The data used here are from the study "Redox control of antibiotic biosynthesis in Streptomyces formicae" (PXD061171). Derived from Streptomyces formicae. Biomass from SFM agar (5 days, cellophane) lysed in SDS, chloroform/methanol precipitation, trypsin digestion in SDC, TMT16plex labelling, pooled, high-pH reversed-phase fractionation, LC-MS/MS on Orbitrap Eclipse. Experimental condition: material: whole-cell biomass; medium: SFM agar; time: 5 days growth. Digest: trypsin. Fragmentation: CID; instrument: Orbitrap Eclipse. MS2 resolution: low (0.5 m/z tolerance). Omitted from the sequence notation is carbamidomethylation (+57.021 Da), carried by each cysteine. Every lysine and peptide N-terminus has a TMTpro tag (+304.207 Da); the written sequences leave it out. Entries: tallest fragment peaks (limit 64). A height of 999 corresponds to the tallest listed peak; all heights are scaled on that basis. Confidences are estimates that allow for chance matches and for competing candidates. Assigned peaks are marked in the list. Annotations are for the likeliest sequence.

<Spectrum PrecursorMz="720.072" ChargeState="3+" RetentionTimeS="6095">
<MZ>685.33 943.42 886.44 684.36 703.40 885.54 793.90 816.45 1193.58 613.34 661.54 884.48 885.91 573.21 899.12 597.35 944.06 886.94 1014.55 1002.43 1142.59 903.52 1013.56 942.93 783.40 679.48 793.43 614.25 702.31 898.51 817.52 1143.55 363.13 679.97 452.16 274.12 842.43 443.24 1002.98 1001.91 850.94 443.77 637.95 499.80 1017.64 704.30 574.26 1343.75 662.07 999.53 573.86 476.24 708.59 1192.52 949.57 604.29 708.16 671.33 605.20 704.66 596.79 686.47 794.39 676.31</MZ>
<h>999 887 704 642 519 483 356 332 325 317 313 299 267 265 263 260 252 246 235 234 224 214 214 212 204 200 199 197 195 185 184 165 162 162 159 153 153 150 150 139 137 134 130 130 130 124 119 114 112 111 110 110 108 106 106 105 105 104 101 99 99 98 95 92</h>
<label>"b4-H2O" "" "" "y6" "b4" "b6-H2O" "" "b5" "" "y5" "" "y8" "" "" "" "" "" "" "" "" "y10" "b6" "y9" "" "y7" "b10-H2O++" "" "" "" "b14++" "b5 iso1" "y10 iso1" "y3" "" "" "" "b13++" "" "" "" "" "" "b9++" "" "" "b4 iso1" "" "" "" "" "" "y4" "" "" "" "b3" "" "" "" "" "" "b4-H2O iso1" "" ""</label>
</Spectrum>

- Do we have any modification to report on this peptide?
  No modification to report.

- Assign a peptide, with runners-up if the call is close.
  ELGVLSLEETVAHLTSR
Match confidence: high

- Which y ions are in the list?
  y3, y4, y5, y6, y7, y8, y9 and y10.